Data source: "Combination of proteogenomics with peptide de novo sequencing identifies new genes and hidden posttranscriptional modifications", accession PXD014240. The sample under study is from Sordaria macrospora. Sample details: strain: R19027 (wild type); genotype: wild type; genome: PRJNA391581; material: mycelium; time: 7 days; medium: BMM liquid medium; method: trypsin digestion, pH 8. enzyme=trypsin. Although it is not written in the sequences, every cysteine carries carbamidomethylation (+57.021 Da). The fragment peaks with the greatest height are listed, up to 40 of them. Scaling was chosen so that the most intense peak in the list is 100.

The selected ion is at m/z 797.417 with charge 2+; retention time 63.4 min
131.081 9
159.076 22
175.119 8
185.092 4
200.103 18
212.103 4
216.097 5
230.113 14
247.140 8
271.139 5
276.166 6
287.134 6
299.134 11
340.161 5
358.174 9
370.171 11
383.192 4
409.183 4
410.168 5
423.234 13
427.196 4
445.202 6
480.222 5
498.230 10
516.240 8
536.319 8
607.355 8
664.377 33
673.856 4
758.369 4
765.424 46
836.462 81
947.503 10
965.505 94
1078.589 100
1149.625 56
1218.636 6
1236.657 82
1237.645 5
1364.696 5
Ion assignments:
131.081 a2
159.076 b2
175.119 y1
200.103 internal-AQ
212.103 b3-18
216.097 internal-QS
230.113 b3
271.139 internal-AAQ
276.166 y2
287.134 internal-AQS
340.161 b4-18
358.174 b4
423.234 y3
427.196 b5-18
445.202 b5
498.230 b6-18
516.240 b6
536.319 y4
607.355 y5
664.377 y6
673.856 y13-18^2+
758.369 b8
765.424 y7
836.462 y8
965.505 y9
1078.589 y10
1149.625 y11
1218.636 y12-18
1236.657 y12
Candidate peptides: {"SAAQSALEATGALFTR": "99%"}
Elemental formula: C68H112N20O24; Monoisotopic mass: 1592.8158 Da; Matched intensity: 90%; Measured neutral mass: 1592.819 Da; Order not shown by the fragments: S1-A2